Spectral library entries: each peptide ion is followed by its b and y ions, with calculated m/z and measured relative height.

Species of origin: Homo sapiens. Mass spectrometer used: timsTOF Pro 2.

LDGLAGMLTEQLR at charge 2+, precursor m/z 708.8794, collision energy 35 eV
1188.641 [672] = y11; 1018.535 [689] = y9; 947.498 [828] = y8
890.476 [672] = y7; 872.455 [172] = b9; 759.436 [741] = y6
658.323 [1000] = b7; 646.352 [896] = y5; 527.282 [362] = b6
470.261 [172] = b5; 416.262 [362] = y3; 399.224 [965] = b4
288.203 [862] = y2; 286.140 [569] = b3

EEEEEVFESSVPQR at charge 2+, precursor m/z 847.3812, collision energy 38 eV
1294.532 [97] = b11; 1177.585 [102] = y10; 1048.542 [178] = y9
1021.400 [47] = b8; 949.474 [237] = y8; 892.357 [208] = b7
802.405 [51] = y7; 745.289 [212] = b6; 673.363 [212] = y6
646.220 [178] = b5; 586.331 [212] = y5; 517.178 [259] = b4
499.299 [347] = y4; 400.230 [1000] = y3; 388.135 [271] = b3
259.092 [415] = b2

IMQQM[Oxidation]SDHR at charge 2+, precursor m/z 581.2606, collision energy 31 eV
1048.430 [115] = y8; 917.389 [287] = y7; 789.331 [701] = y6
661.272 [563] = y5; 514.237 [552] = y4; 501.249 [678] = b4
427.205 [736] = y3; 373.190 [471] = b3; 312.178 [1000] = y2